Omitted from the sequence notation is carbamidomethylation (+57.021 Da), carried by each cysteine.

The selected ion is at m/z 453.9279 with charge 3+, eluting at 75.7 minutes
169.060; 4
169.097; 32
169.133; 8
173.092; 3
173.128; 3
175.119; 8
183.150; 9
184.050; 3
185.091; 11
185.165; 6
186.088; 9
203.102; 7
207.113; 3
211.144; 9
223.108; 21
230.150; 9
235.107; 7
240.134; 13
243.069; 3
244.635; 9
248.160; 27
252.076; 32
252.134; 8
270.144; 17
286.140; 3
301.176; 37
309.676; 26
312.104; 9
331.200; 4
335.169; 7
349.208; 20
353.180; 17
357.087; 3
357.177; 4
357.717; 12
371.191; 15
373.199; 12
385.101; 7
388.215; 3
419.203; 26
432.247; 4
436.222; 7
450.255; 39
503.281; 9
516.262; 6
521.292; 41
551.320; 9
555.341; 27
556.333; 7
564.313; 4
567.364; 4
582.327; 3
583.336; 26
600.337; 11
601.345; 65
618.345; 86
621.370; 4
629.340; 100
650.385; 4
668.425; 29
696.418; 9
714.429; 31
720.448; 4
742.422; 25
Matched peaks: 248.160 y2 +TK, 349.208 y3 +T, 450.255 y4 +T, 521.292 y5 +A, 618.345 y6 +P, 309.676 y6++, 419.203 b3 +[Formyl]-FSR, 629.340 b5 +PL, 742.422 b6 +L, 230.150 y2-H2O, 331.200 y3-H2O, 432.247 y4-H2O, 503.281 y5-H2O, 600.337 y6-H2O, 235.107 a2, 601.345 a5, 714.429 a6, 169.097 PA internal, 173.092 AT internal, 183.150 PL-CO internal, 185.091 TT-H2O internal, 203.102 TT internal, 211.144 PL internal, 252.134 PAT-H2O internal, 270.144 PAT internal, 371.191 PATT internal
Candidate sequences:
* [Formyl]-FSRPLLPATTTK | 0.40
* FS[Formyl]RPLLPATTTK | 0.15
The peaks do not settle the modification site.
Observed mass: 1358.762 Da

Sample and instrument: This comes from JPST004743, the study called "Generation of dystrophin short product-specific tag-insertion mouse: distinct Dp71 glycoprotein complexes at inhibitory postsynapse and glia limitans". This sample is of Mus musculus origin. Digest: trypsin. Peptides were fragmented with HCD and the spectra were recorded on Q Exactive.